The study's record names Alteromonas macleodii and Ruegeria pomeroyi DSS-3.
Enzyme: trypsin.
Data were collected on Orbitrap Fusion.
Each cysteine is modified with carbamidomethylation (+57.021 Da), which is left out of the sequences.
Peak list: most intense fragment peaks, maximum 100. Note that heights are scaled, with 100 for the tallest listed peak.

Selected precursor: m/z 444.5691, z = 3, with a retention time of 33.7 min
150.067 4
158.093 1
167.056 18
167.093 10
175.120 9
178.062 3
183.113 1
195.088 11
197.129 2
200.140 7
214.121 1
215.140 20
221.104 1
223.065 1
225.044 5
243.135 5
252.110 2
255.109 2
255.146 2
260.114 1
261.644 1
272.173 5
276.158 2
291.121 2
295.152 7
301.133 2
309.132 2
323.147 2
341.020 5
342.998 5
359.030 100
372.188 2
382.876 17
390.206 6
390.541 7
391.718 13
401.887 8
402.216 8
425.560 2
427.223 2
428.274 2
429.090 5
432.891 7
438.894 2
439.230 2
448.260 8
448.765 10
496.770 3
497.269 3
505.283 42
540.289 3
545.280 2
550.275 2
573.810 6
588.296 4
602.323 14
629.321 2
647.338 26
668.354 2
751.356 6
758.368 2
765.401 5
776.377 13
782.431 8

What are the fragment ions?
175.12: y1 +R, 272.17: y2 +P, 428.27: y3 +R, 782.43: y6 +PQE, 391.72: y6 2+, 448.26: y7 2+ +L, 505.28: y8 2+ +N, 573.81: y9 2+ +H, 382.88: y9 3+, 602.32: y10 2+ +G, 401.89: y10 3+, 425.56: y11 3+ +A, 323.15: b4, 550.28: b6 +NL, 255.15: y2-NH3, 540.29: y4-NH3, 668.35: y5-NH3, 765.40: y6-NH3, 496.77: y8-NH3 2+, 629.32: b7-H2O, 758.37: b8-NH3, 158.09: a3, 295.15: a4, 438.89: prec-NH3 3+, 309.13: internal GHN, 439.23: prec-NH3 3+ isotope

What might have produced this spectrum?
GAGHNLPQERPR
Est. probability: 99%